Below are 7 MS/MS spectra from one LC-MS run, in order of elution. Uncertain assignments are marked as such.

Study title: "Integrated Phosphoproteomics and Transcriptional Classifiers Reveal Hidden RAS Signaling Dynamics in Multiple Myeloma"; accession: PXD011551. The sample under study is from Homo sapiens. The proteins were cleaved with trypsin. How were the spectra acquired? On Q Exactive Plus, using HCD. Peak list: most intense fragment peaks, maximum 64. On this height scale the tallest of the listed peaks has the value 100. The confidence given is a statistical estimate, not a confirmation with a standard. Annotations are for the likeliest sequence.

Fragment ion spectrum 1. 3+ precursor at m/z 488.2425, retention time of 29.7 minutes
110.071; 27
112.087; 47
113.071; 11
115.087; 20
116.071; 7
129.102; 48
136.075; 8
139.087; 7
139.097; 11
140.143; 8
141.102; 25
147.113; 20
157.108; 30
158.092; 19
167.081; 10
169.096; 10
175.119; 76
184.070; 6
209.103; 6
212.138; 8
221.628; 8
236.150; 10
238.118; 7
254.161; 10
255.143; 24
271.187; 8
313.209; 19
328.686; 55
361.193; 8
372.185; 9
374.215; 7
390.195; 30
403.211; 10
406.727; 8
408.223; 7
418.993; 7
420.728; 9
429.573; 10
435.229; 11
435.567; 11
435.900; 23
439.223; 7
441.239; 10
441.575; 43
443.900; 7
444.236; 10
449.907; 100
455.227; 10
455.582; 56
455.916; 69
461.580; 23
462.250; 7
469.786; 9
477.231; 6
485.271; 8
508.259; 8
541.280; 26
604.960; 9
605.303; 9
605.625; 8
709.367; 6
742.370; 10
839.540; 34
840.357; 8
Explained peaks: 175.119 [y1 +R], 403.211 [y3 +PM], 328.686 [y5 2+ +PR], 420.728 [y7 2+ +PS], 313.209 [b2 +RR], 157.108 [b2 2+], 221.628 [b3 2+ +E], 158.092 [y1-NH3], 462.250 [y8-H3PO4 2+], 709.367 [b6-H3PO4], 455.582 [precursor-H3PO4 3+], 112.087 [imm. R-NH3], 455.916 [precursor-H3PO4 3+ iso1]
Sequences that fit:
1. RRET(+79.97)PSPRPMR - 0.50
2. RRETPS(+79.97)PRPMR - 0.45
Observed mass: 1461.706 Da

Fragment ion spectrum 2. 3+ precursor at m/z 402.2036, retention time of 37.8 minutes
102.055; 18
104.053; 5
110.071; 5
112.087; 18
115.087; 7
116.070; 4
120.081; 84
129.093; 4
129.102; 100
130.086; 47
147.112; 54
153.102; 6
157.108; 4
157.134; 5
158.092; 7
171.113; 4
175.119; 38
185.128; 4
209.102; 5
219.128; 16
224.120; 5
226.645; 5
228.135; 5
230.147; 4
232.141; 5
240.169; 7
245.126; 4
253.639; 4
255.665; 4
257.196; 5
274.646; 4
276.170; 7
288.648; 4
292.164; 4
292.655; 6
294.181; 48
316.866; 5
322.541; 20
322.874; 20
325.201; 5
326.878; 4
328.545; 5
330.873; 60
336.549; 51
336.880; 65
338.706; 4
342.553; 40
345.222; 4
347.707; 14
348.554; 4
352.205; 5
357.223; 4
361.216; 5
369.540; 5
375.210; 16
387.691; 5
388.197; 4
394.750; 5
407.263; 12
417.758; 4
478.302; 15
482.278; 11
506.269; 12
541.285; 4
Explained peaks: 147.112 [y1 +K], 294.181 [y2 +F], 407.263 [y3 +L], 478.302 [y4 +A], 257.196 [b2 +KK], 129.102 [b2 2+], 130.086 [y1-NH3], 276.170 [y2-H2O], 240.169 [b2-NH3], 369.540 [precursor-H3PO4 3+], 102.055 [imm. E], 120.081 [imm. F]
Sequences that fit:
1. KKSS(+79.97)SEALFK - 0.35
2. KKSSS(+79.97)EALFK - 0.30
3. KKS(+79.97)SSEALFK - 0.30
Observed mass: 1203.589 Da

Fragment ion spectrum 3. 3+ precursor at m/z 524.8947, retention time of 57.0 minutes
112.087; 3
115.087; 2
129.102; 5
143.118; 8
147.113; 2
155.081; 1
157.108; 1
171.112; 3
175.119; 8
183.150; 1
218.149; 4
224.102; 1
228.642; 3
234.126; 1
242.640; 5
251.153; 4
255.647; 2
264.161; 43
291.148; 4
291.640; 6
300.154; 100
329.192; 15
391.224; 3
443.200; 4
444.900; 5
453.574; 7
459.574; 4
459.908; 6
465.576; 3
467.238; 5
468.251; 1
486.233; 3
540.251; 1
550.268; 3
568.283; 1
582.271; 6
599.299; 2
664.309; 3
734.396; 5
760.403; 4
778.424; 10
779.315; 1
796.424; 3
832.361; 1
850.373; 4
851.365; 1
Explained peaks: 175.119 [y1 +R], 329.192 [y3 +PG], 157.108 [b2 2+ +RR], 242.640 [b4 2+ +GN], 599.299 [b5 +D], 300.154 [b5 2+], 234.126 [b4-NH3 2+], 582.271 [b5-NH3], 291.148 [b5-H2O 2+], 291.640 [b5-NH3 2+], 155.081 [int(PG)], 443.200 [int(RGND)], 112.087 [imm. R-NH3]
Sequences that fit:
1. RRGNDPLTS(+79.97)S(+79.97)PGR - 0.55
2. RRGNDPLT(+79.97)SS(+79.97)PGR - 0.25
3. RRGNDPLT(+79.97)S(+79.97)SPGR - 0.05
Observed mass: 1571.662 Da

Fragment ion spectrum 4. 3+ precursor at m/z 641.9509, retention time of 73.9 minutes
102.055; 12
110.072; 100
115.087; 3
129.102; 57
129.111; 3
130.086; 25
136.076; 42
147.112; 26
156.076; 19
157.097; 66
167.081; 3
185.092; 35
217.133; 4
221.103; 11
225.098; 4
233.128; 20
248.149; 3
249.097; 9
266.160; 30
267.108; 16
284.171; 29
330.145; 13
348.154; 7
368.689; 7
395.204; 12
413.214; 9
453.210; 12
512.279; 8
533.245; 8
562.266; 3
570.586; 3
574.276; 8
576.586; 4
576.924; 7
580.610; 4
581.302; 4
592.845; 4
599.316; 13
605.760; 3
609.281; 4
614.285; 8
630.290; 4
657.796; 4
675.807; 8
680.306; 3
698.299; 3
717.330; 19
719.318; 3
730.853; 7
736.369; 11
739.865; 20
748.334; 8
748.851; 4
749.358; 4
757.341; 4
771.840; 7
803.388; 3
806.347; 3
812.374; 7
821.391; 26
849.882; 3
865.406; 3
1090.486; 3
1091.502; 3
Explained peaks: 147.112 [y1 +K], 284.171 [y2 +H], 413.214 [y3 +E], 512.279 [y4 +V], 599.316 [y5 +S], 736.369 [y6 +H], 368.689 [y6 2+], 865.406 [y7 +E], 185.092 [b2 +SP], 348.154 [b3 +Y], 129.102 [y1-H2O], 130.086 [y1-NH3], 266.160 [y2-H2O], 395.204 [y3-H2O], 581.302 [y5-H2O], 739.865 [y13-H3PO4 2+], 821.391 [y14-H3PO4 2+], 167.081 [b2-H2O], 330.145 [b3-H2O], 630.290 [b6-H2O], 717.330 [b7-H3PO4], 1090.486 [b10-H3PO4], 614.285 [b11-H3PO4 2+], 657.796 [b12-H3PO4 2+], 771.840 [b14-H3PO4 2+], 157.097 [a2], 609.281 [precursor-H3PO4 3+], 225.098 [int(HS)], 249.097 [int(EH-H2O)], 267.108 [int(EH)], 453.210 [int(EHSV)], 102.055 [imm. E], 110.072 [imm. H], 136.076 [imm. Y]
Sequences that fit:
1. SPYGSRS(+79.97)PFEHSVEHK - 0.85
2. SPYGS(+79.97)RSPFEHSVEHK - 0.15
Mods: phosphorylation on S7 | Theoretical neutral mass: 1922.8312 Da | Observed mass: 1922.831 Da

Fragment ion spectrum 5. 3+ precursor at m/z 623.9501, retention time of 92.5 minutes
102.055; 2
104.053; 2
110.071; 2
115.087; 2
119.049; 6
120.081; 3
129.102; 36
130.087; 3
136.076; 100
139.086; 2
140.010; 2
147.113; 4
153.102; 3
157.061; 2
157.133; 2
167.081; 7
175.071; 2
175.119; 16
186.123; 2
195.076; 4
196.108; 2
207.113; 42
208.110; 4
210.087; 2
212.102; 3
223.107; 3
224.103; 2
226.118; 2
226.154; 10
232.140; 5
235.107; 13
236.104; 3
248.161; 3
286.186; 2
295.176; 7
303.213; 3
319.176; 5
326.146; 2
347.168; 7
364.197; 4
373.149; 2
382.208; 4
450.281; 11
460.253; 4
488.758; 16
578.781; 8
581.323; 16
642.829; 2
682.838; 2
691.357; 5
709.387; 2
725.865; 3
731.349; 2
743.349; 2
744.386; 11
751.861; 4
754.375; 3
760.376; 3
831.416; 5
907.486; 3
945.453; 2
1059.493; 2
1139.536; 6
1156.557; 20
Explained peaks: 175.119 [y1 +R], 303.213 [y2 +K], 450.281 [y3 +F], 581.323 [y4 +M], 744.386 [y5 +Y], 831.416 [y6 +S], 945.453 [y7 +N], 1059.493 [y8 +N], 1156.557 [y9 +P], 578.781 [y9 2+], 642.829 [y10 2+ +K], 691.357 [y11 2+ +P], 235.107 [b2 +YA], 286.186 [y2-NH3], 1139.536 [y9-NH3], 682.838 [y11-NH3 2+], 725.865 [y12-H3PO4 2+], 207.113 [a2], 212.102 [int(PN)], 226.154 [int(PK)], 326.146 [int(PNN)], 104.053 [imm. M], 120.081 [imm. F], 136.076 [imm. Y]
Sequences that fit:
1. YASS(+79.97)PKPNNSYMFKR - 0.98
Mods: phosphorylation on S4 | Theoretical neutral mass: 1868.8281 Da | Observed mass: 1868.828 Da

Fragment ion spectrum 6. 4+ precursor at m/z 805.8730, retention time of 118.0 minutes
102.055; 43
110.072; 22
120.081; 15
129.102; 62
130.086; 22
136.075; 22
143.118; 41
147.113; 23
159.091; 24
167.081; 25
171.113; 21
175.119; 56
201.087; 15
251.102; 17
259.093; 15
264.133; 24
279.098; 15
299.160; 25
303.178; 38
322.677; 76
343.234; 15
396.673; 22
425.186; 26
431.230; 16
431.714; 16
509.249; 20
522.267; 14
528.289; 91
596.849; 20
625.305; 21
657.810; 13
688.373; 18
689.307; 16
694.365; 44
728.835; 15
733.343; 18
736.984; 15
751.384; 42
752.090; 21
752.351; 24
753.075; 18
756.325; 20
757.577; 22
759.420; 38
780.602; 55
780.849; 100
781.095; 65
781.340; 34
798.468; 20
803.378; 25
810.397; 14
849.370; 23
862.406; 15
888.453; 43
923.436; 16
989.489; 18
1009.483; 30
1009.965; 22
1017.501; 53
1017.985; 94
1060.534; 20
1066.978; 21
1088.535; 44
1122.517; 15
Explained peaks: 175.119 [y1 +R], 303.178 [y3 +GA], 431.230 [y4 +Q], 528.289 [y5 +P], 396.673 [y7 2+ +PS(+79.97)], 849.370 [y8 +G], 425.186 [y8 2+], 1066.978 [y22 2+], 688.373 [b6], 759.420 [b7 +A], 888.453 [b8 +E], 1017.501 [b9 +E], 509.249 [b9 2+], 1088.535 [b10 +A], 1122.517 [b23 2+], 810.397 [b25 3+ +QG], 299.160 [y6-H3PO4 2+], 694.365 [y7-H3PO4], 751.384 [y8-H3PO4], 1017.985 [y22-H3PO4 2+], 102.055 [imm. E], 120.081 [imm. F]
Sequences that fit:
1. VLRDGFAEEAPSTSRGPGGSQGSQGPS(+79.97)PQGAR - 0.90
Mods: phosphorylation on S27 | Theoretical neutral mass: 3219.4694 Da | Observed mass: 3219.463 Da

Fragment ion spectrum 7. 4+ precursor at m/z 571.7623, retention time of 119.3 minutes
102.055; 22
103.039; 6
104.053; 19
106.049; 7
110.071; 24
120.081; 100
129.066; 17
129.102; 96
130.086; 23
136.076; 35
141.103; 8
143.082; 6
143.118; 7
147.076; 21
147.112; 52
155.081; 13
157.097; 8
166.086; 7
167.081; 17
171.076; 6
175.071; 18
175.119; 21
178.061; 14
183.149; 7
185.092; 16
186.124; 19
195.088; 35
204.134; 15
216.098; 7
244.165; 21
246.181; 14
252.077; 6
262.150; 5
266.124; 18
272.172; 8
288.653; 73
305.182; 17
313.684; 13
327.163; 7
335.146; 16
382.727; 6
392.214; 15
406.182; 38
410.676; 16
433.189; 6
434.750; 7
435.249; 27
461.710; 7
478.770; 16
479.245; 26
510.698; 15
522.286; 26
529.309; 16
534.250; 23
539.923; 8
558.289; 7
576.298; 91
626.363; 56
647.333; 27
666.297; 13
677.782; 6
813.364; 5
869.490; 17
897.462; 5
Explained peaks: 147.112 [y1 +K], 204.134 [y2 +G], 305.182 [y3 +T], 392.214 [y4 +S], 479.245 [y5 +S], 576.298 [y6 +P], 288.653 [y6 2+], 647.333 [y7 +A], 195.088 [b2 +GH], 266.124 [b3 +A], 677.782 [b12 2+], 129.102 [y1-H2O], 130.086 [y1-NH3], 186.124 [y2-H2O], 558.289 [y6-H2O], 335.146 [b4-H3PO4], 406.182 [b5-H3PO4], 666.297 [b7-H3PO4], 813.364 [b8-H3PO4], 147.076 [int(SS-CO)], 157.097 [int(PS-CO)], 167.081 [int(PS-H2O)], 175.071 [int(SS)], 185.092 [int(PS)], 102.055 [imm. E], 110.071 [imm. H], 120.081 [imm. F], 136.076 [imm. Y]
Sequences that fit:
1. GHAS(+79.97)APYFGKEEPSVAPSSTGK - 0.95
Mods: phosphorylation on S4 | Theoretical neutral mass: 2283.0209 Da | Observed mass: 2283.020 Da